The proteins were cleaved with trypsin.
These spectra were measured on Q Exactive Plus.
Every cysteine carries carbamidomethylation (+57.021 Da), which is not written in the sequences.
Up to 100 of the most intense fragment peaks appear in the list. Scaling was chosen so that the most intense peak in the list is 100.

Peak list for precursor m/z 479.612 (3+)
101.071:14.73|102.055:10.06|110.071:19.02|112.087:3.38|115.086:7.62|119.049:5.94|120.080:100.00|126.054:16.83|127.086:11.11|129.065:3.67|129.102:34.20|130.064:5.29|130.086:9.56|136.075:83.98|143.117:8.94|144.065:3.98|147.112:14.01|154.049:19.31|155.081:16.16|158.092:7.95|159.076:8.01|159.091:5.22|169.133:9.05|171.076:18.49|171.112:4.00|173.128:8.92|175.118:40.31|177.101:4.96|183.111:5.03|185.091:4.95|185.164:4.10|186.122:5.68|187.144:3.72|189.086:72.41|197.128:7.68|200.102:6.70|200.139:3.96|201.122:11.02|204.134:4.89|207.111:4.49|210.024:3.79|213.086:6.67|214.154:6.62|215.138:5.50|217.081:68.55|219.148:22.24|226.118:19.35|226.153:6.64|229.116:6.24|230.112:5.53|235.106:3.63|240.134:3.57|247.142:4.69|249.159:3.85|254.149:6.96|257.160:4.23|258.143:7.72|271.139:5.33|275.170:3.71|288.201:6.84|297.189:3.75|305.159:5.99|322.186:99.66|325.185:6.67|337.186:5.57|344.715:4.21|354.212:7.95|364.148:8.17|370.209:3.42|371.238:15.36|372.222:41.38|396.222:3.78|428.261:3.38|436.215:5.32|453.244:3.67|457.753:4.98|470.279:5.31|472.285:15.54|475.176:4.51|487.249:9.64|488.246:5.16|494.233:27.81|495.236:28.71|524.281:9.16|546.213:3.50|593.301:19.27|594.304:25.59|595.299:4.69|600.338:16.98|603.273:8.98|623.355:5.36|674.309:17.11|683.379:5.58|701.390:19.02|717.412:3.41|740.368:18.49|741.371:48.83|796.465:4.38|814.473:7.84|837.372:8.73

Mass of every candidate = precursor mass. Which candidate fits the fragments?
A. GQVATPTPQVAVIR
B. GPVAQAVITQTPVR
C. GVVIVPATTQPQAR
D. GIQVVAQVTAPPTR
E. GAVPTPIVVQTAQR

Answer: B
The b and y ion matches total 2 for A, 12 for B, 1 for C, 3 for D and 3 for E.

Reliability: 0.99
Interpreted peaks: Imm-Q = 101.071, Imm-R-NH3 = 112.087, a_2 = 127.086, b_2 = 155.081, y_1-NH3 = 158.092, y_1 = 175.118, y_3^2 = 186.122, a_3 = 226.153, b_3 = 254.149, y_2-NH3 = 257.160, a_4 = 297.189, b_4 = 325.185, y_3-NH3 = 354.212, y_3 = 371.238, b_5-NH3 = 436.215, b_5 = 453.244, y_4 = 472.285, b_6 = 524.281, y_5 = 600.338, y_6-H2O = 683.379, y_6 = 701.390, y_7-H2O = 796.465, y_7 = 814.473
Likely also present: SEFVGDFR (2+), giving b_2 = 217.081, y_2 = 322.186, b_3 = 364.148, y_4 = 494.233, y_5 = 593.301, y_6 = 740.368